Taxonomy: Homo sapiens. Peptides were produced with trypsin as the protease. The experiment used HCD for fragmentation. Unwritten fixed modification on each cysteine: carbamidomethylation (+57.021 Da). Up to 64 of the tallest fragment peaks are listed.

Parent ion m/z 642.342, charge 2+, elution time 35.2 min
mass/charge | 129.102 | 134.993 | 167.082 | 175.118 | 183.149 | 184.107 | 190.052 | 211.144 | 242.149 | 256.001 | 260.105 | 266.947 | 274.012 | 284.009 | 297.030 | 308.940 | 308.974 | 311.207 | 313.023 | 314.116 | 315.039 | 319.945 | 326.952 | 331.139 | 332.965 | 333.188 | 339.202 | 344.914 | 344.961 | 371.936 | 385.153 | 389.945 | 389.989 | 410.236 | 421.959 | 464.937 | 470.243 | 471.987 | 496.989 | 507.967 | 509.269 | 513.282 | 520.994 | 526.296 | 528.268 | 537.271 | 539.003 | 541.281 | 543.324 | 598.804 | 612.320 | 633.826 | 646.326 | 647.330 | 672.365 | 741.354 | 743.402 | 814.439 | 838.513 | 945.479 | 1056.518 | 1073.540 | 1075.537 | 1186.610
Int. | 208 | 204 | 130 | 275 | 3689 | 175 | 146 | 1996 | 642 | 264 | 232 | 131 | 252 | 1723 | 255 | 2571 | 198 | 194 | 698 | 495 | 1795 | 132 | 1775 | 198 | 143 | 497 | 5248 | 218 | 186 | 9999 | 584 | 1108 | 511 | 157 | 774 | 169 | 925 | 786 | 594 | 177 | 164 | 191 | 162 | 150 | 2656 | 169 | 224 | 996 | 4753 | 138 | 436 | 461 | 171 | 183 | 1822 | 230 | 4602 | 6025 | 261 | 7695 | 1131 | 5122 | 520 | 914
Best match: PLQMAAEPISAR - confident, 99%
PTMs: none
Monoisotopic mass: 1282.6704 Da
Share of listed intensity explained: 63%
Cleavages seen: 8 of 11
From protein: Insulin gene enhancer protein ISL-1 (ISL1, P61371)
Position in protein: 155-166
Taxon: Homo sapiens
Observed mass: 1282.669 Da
Ion assignments: 175.118 [y(1)], 183.149 [a(2)], 211.144 [b(2)], 242.149 [int. LQ], 260.105 [int. QM], 311.207 [a(3)], 333.188 [y(3)], 339.202 [b(3)], 470.243 [b(4)], 513.282 [a(5)], 526.296 [y(5)-NH3], 528.268 [y(10)-H2O(2+)], 537.271 [y(10)(2+)], 541.281 [b(5)], 543.324 [y(5)], 612.320 [b(6)], 633.826 [parent-NH3(2+)], 672.365 [y(6)], 741.354 [b(7)], 743.402 [y(7)], 814.439 [y(8)], 945.479 [y(9)], 1056.518 [y(10)-NH3], 1073.540 [y(10)]